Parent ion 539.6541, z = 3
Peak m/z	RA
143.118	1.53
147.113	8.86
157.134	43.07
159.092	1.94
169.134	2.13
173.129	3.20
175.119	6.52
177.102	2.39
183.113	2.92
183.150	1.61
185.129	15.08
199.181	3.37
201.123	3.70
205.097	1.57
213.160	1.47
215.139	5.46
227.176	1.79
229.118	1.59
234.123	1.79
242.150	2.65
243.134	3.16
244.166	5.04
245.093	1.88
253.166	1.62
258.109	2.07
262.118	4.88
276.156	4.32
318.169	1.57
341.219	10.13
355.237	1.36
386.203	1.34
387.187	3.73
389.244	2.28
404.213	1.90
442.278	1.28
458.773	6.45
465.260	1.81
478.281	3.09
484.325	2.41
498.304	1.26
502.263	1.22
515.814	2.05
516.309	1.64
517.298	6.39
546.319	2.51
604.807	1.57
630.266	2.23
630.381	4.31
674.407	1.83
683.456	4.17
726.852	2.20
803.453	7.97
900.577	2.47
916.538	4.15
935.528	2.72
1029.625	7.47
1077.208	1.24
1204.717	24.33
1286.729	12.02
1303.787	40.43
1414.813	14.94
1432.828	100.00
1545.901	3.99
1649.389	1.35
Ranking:
1. ALEVIRPAHILQEK (confidence 90%)
2. ALEVIRPHAILQEK (confidence 5%)
Modified residues: none
Molecular formula: C73H125N21O20
Mass error: -0.3 ppm
Intensity explained: 72%
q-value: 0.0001
Protein match: Eukaryotic translation initiation factor 3 subunit A (Eif3a, P23116)
Observed mass: 1615.940 Da
Ions assigned, taking the likeliest candidate:
147.113,y1+
157.134,a2+
185.129,b2+
199.181,internal IL-CO
201.123,internal EV-CO
213.160,internal VI
215.139,internal LE-CO
227.176,internal IL
229.118,internal EV
242.150,internal LQ
243.134,internal LE
258.109,internal QE
276.156,y2+
355.237,internal ILQ
386.203,y3-H2O+
387.187,y3-NH3+
404.213,y3+
478.281,y12+++
498.304,internal EVIR
517.298,y4+
546.319,y9++
630.381,y5+
935.528,y8+
1204.717,y10+
1303.787,y11+
1414.813,y12-H2O+
1432.828,y12+
1545.901,y13+

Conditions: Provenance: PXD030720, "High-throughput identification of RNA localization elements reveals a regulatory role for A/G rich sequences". The sample was prepared from Mus musculus. The digestion used trypsin. Which instrument? Q Exactive HF. The peak lists were processed by MaxQuant, which moves fragments of known charge to their 1+ m/z.